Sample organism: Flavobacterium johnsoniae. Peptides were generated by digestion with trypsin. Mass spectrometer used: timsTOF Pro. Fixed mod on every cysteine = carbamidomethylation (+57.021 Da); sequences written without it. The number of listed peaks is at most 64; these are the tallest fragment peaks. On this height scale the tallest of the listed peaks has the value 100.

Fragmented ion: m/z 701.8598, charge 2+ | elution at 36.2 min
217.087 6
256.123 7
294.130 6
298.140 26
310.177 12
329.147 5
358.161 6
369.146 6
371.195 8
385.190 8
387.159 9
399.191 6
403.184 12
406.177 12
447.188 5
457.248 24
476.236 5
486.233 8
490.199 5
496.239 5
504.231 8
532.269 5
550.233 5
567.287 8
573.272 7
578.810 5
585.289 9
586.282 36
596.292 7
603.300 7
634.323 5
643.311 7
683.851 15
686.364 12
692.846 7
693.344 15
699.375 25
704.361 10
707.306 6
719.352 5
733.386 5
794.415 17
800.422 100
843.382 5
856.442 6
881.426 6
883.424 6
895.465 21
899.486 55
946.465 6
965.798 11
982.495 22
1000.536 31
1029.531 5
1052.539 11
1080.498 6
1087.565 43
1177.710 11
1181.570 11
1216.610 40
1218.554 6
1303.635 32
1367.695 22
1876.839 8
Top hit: VSESTVTIEFYK [0.99]
PTMs: none | Mass error: +1.6 ppm | Bonds covered: 10 of 11 | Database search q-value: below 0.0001 | Protein match: DUF4349 domain-containing protein (SAMN05444388_108148, A0A1M5RH94) | Taxon: Flavobacterium johnsoniae | Precursor neutral mass: 1401.705 Da | Order not fixed by the main ion series: Y11-K12
Peak annotations: b3-H2O (298.140); y2 (310.177); b4 (403.184); y3 (457.248); a5 (476.236); b5 (504.231); b6-H2O (585.289); y4 (586.282); b6 (603.300); y11-H2O^2 (643.311); parent-H2O^2 (692.846); parent-NH3^2 (693.344); y5 (699.375); y6 (800.422); y7 (899.486); b9 (946.465); y8 (1000.536); y9 (1087.565); y10 (1216.610); y11 (1303.635)